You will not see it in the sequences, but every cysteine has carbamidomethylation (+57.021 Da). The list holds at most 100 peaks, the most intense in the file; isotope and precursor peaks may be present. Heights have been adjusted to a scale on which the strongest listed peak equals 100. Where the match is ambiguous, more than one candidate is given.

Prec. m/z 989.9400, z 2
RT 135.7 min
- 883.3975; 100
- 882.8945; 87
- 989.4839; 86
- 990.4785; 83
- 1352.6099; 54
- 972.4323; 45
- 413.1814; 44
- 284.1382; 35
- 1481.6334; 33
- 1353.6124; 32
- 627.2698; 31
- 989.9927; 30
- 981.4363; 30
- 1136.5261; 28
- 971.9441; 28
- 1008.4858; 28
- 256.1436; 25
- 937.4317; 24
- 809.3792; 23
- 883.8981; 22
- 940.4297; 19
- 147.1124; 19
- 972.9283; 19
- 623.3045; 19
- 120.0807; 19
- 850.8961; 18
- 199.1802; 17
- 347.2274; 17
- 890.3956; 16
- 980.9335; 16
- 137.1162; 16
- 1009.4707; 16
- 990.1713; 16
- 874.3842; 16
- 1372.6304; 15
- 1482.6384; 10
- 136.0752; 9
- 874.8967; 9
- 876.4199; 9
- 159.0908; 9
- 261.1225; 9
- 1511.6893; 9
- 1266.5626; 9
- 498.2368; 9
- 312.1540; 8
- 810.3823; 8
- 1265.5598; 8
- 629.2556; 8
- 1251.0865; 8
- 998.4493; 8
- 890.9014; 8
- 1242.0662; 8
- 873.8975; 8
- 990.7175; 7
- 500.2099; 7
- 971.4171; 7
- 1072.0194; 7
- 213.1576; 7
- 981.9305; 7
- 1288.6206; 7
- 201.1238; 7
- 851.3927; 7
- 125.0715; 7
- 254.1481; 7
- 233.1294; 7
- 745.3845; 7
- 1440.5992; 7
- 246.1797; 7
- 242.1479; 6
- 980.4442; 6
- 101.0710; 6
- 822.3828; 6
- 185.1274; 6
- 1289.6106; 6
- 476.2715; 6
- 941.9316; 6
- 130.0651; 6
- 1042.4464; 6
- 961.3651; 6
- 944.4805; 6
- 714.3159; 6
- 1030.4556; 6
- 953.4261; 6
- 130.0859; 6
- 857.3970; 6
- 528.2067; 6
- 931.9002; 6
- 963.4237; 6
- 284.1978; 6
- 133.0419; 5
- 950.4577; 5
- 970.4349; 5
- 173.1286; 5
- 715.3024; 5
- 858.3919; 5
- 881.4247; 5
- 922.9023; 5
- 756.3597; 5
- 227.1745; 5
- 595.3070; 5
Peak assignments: 147.11 -> y_1, 246.18 -> y_2, 347.23 -> y_3, 476.27 -> y_4, 623.30 -> y_5, 809.38 -> y_6, 937.43 -> y_7, 1008.49 -> y_8, 1136.53 -> y_9, 1265.56 -> y_10, 1352.61 -> y_11, 1481.63 -> y_12, 882.89 -> y_14 2+, 940.43 -> y_15 2+, 312.15 -> b_3, 498.24 -> b_4, 627.27 -> b_5, 714.32 -> b_6, 971.42 -> b_8, 1042.45 -> b_9, 130.09 -> y_1-NH3, 745.38 -> y_6-CH4SO, 944.48 -> y_8-CH4SO, 850.90 -> y_14-CH4SO 2+, 873.90 -> y_14-H2O 2+, 874.38 -> y_14-NH3 2+, 931.90 -> y_15-NH3 2+, 980.93 -> p-H2O 2+, 981.44 -> p-NH3 2+, 173.13 -> int TV-CO, 201.12 -> int TV, 256.14 -> int PW-CO, 284.14 -> int PW, 413.18 -> int PWE, 500.21 -> int PWES, 528.21 -> int DPWE, 629.26 -> int PWESE, 101.07 -> Imm-Q, 159.09 -> Imm-W, 810.38 -> y_6 isotope, 851.39 -> y_14-CH4SO 2+ isotope, 883.40 -> y_14 2+ isotope, 883.90 -> y_14 2+ 2nd isotope, 981.93 -> p-NH3 2+ isotope, 1266.56 -> y_10 isotope, 1353.61 -> y_11 isotope, 1482.64 -> y_12 isotope
Call: VDPWESEQAQWM[Oxidation]ETVK
Probability correct: 99%
Other candidates: -
Modifications: oxidation on M12; Calculated monoisotopic mass: 1977.8778 Da; Mass error: -6.3 ppm; Matched intensity: 57%; Protein: Nicotinamide/nicotinic acid mononucleotide adenylyltransferase 3 (NMNAT3, Q96T66); Taxon: Homo sapiens; Order taken from the database: none

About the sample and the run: Sample source (organism): Homo sapiens. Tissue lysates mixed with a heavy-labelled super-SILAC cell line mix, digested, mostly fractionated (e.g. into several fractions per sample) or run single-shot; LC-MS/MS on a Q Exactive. The digesting enzyme was trypsin. These are HCD spectra.